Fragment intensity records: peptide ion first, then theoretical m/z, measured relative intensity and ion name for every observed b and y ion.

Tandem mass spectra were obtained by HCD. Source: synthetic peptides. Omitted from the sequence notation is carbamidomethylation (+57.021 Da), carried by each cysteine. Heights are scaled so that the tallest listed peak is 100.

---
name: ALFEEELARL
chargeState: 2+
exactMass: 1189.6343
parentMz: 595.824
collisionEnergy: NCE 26
moz: [132.102, 185.128, 288.203, 332.197, 359.240, 430.230, 461.239, 472.324, 503.764, 530.277, 560.306, 590.282, 601.367, 719.325, 730.409, 832.409, 859.452, 903.446, 1006.520, 1059.547, 1119.604]
intensity: [3, 52, 16, 21, 23, 1, 9, 22, 64, 13, 6, 5, 39, 6, 84, 3, 80, 2, 100, 2, 1]
annotation: ["y1+", "b2+", "y2+", "b3+", "y3+", "y7++", "b4+", "y4+", "y8++", "b9++", "y9++", "b5+", "y5+", "b6+", "y6+", "b7+", "y7+", "b8+", "y8+", "b9+", "y9+"]

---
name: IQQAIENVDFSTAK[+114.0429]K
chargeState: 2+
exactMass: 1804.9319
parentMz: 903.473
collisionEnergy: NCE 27
moz: [242.150, 370.208, 389.251, 441.246, 554.330, 648.367, 683.372, 782.902, 795.436, 846.931, 910.463, 1009.531, 1123.574, 1252.617, 1365.701, 1436.738, 1564.797]
intensity: [57, 32, 15, 61, 19, 25, 12, 27, 22, 11, 48, 25, 55, 100, 59, 47, 18]
annotation: ["b2+", "b3+", "y2+", "b4+", "b5+", "y5+", "b6+", "y13++", "y6+", "y14++", "y7+", "y8+", "y9+", "y10+", "y11+", "y12+", "y13+"]

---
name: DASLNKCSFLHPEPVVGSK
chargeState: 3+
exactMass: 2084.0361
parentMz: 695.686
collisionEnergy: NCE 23
moz: [147.113, 187.071, 274.103, 291.166, 387.187, 406.729, 475.259, 586.356, 605.335, 629.325, 637.303, 648.851, 728.866, 750.351, 812.451, 849.935, 906.477, 949.510, 949.993]
intensity: [7, 20, 18, 4, 7, 7, 7, 4, 12, 23, 11, 18, 89, 9, 34, 100, 37, 5, 37]
annotation: ["y1+", "b2+", "b3+", "y3+", "b4+", "y8++", "y9++", "y6+", "y11++", "b6+", "b11++", "y12++", "y13++", "b13++", "y8+", "y15++", "y16++", "y9+", "y17++"]

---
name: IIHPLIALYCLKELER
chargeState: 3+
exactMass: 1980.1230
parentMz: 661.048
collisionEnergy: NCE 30
moz: [175.119, 227.175, 364.234, 394.237, 417.246, 461.287, 474.253, 546.288, 555.784, 612.326, 647.845, 674.383, 704.387, 758.492, 760.929, 787.467, 809.455, 871.576, 877.985, 947.498, 1034.640, 1110.561, 1223.645, 1294.682, 1407.766]
intensity: [7, 4, 50, 1, 3, 1, 4, 11, 5, 3, 8, 9, 13, 4, 11, 7, 100, 4, 12, 12, 1, 14, 6, 8, 3]
annotation: ["y1+", "b2+", "b3+", "y6++", "y3+", "b4+", "y7++", "y4+", "y8++", "y9++", "y10++", "y5+", "y11++", "b7+", "y12++", "y6+", "y13++", "b8+", "y14++", "y7+", "b9+", "y8+", "y9+", "y10+", "y11+"]

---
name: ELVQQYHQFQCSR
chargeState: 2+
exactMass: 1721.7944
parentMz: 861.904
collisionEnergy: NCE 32
moz: [175.119, 243.134, 262.151, 342.202, 422.182, 470.261, 481.717, 550.240, 563.248, 598.320, 627.278, 691.307, 697.309, 740.841, 761.383, 797.383, 825.367, 898.442, 962.426, 1026.500, 1125.489, 1173.569, 1253.548, 1301.627, 1381.607, 1480.675]
intensity: [9, 65, 9, 15, 21, 10, 14, 26, 6, 8, 5, 20, 53, 40, 6, 9, 64, 10, 100, 7, 73, 5, 51, 4, 33, 7]
annotation: ["y1+", "b2+", "y2+", "b3+", "y3+", "b4+", "y7++", "y4+", "y8++", "b5+", "y9++", "y10++", "y5+", "y11++", "b6+", "y12++", "y6+", "b7+", "y7+", "b8+", "y8+", "b9+", "y9+", "b10+", "y10+", "y11+"]

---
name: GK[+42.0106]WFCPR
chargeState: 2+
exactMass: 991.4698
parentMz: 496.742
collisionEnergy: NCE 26
moz: [175.119, 228.134, 272.172, 383.179, 414.214, 432.202, 468.231, 561.282, 579.271, 765.350]
intensity: [2, 47, 10, 2, 11, 13, 4, 2, 34, 100]
annotation: ["y1+", "b2+", "y2+", "y5++", "b3+", "y3+", "y6++", "b4+", "y4+", "y5+"]

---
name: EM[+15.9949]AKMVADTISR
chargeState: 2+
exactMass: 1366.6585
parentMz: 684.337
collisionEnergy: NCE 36
moz: [175.119, 262.151, 277.085, 348.122, 375.235, 476.283, 510.779, 546.298, 591.310, 607.258, 619.815, 662.347, 761.415, 892.456, 1020.551, 1091.588]
intensity: [23, 4, 15, 5, 2, 41, 8, 4, 13, 4, 4, 52, 69, 100, 21, 24]
annotation: ["y1+", "y2+", "b2+", "b3+", "y3+", "y4+", "y9++", "y10++", "y5+", "b5+", "y11++", "y6+", "y7+", "y8+", "y9+", "y10+"]

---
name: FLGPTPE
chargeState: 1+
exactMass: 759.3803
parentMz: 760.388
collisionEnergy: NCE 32
moz: [245.113, 261.160, 318.181, 346.161, 443.214, 500.235, 516.282, 613.319]
intensity: [100, 5, 6, 5, 7, 13, 7, 2]
annotation: ["y2+", "b2+", "b3+", "y3+", "y4+", "y5+", "b5+", "y6+"]

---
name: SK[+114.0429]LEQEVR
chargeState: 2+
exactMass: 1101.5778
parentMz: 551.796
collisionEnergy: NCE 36
moz: [175.119, 274.187, 330.177, 403.230, 443.261, 508.280, 531.289, 660.331, 773.415]
intensity: [13, 19, 7, 6, 6, 2, 18, 43, 100]
annotation: ["y1+", "y2+", "b2+", "y3+", "b3+", "y7++", "y4+", "y5+", "y6+"]

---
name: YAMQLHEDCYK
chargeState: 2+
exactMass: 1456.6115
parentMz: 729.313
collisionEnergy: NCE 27
moz: [147.113, 235.108, 470.207, 494.207, 612.263, 647.781, 714.276, 851.335, 964.419, 988.419, 1092.478, 1223.518, 1311.513]
intensity: [22, 51, 27, 15, 97, 26, 36, 100, 56, 17, 29, 29, 16]
annotation: ["y1+", "b2+", "y3+", "b4+", "y9++", "y10++", "y5+", "y6+", "y7+", "b8+", "y8+", "y9+", "b10+"]

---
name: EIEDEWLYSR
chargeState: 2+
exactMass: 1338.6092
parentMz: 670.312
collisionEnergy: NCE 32
moz: [175.119, 243.134, 262.151, 372.177, 425.214, 487.203, 538.298, 616.246, 724.378, 853.420, 968.447, 1097.490, 1210.574]
intensity: [11, 16, 29, 2, 68, 3, 63, 1, 76, 42, 61, 100, 2]
annotation: ["y1+", "b2+", "y2+", "b3+", "y3+", "b4+", "y4+", "b5+", "y5+", "y6+", "y7+", "y8+", "y9+"]